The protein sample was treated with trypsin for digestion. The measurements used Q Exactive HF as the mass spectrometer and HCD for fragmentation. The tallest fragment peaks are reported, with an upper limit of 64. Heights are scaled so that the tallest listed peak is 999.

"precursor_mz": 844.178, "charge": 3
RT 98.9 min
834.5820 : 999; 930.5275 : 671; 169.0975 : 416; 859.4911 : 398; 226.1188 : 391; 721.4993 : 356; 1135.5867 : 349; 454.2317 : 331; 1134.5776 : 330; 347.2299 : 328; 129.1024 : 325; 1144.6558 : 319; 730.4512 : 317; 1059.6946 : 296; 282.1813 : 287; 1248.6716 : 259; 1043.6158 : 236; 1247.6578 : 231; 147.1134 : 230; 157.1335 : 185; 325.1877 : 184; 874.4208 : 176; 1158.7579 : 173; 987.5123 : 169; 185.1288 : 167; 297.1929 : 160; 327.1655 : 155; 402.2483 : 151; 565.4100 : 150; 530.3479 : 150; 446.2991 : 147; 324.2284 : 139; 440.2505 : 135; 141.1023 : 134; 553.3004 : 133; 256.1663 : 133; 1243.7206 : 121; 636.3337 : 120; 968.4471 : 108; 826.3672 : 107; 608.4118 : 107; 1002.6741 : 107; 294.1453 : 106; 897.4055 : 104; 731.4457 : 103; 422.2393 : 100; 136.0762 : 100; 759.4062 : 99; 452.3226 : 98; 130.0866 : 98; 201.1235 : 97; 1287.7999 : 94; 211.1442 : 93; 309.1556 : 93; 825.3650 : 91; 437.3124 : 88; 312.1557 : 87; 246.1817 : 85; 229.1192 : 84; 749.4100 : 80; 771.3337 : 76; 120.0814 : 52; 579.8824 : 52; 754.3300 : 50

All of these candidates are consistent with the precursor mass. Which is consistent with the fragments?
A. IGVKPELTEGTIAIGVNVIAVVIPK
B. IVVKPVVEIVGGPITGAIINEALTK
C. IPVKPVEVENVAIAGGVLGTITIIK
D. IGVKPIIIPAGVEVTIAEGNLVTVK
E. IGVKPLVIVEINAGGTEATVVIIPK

IGVKPIIIPAGVEVTIAEGNLVTVK, candidate D.

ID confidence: 0.99
Peaks accounted for: [(834.58, "b8"), (930.53, "y9"), (169.10, "int PA"), (859.49, "y8"), (226.12, "int PAG"), (721.50, "b7"), (454.23, "int PAGVE"), (347.23, "y3"), (129.10, "y1-H2O"), (1144.66, "y11"), (730.45, "y7"), (1059.69, "b11"), (282.18, "int IPA"), (1043.62, "y10"), (147.11, "y1"), (157.13, "int IA-CO"), (325.19, "int PAGV"), (1158.76, "b12"), (185.13, "int IA"), (530.35, "b11++"), (446.30, "y4"), (324.23, "int PII"), (141.10, "int PA-CO"), (553.30, "int PAGVEV"), (1243.72, "y12"), (608.41, "b6"), (1002.67, "b10"), (452.32, "int KPII"), (130.09, "y1-NH3"), (201.12, "int VT"), (1287.80, "b13"), (211.14, "int PI"), (437.31, "int PIII"), (246.18, "y2"), (229.12, "int VE"), (579.88, "b12++")]